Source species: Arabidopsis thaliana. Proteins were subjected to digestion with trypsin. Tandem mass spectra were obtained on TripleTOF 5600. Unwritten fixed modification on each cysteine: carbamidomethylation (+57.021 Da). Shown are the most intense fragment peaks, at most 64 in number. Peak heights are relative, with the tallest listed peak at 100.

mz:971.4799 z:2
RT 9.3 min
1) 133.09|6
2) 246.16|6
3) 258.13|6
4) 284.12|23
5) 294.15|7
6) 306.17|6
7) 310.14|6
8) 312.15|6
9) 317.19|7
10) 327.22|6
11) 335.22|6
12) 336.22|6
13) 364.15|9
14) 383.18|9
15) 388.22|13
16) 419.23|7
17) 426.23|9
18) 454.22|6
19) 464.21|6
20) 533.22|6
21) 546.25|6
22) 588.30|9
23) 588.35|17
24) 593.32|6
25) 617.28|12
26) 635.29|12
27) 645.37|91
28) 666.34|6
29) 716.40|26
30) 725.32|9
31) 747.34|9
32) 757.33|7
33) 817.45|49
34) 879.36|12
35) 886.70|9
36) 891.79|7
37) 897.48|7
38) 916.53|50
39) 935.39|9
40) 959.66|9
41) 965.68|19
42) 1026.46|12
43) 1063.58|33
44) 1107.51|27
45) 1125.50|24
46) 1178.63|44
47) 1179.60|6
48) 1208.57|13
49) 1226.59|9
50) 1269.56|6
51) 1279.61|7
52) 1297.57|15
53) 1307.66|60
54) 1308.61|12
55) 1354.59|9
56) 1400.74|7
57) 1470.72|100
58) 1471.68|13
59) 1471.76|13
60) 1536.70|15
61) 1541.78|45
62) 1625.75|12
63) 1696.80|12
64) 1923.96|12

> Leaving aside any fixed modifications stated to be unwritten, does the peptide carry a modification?
Nope.

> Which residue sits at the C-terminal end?
Residue: arginine (R).

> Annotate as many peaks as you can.
y2 +AR at 246.16, y3 +A at 317.19, y4 +A at 388.22, y6 +SI at 588.35, y7 +G at 645.37, y8 +A at 716.40, y9 +T at 817.45, y10 +V at 916.53, y11 +F at 1063.58, y12 +D at 1178.63, y13 +E at 1307.66, y14 +Y at 1470.72, y15 +A at 1541.78, b6 at 635.29, b8 +ED at 879.36, b9 +F at 1026.46, b10 +V at 1125.50, b12 +TA at 1297.57, b13 +G at 1354.59, b16 +SIA at 1625.75, b17 +A at 1696.80, b3-H2O at 284.12, b10-H2O at 1107.51, b11-H2O at 1208.57, b12-H2O at 1279.61, b15-H2O at 1536.70, internal-AYE at 364.15, internal-FVTA at 419.23

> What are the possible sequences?
AETVAYEDFVTAGSIAAAR
Confidence in the match: firm, 99%
Other candidates: n/a

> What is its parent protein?
Obg-like ATPase 1 (ENGD-2, F4I3J0), residues 377 to 395 (not unique: other genes encoding it, 1).

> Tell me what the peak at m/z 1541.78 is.
The peak at m/z 1541.78 is y15: the last 15 residues (AYEDFVTAGSIAAAR), charge 1+.

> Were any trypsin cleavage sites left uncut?
Count: 0.

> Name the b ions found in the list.
b6, b8, b9, b10, b12, b13, b16 and b17.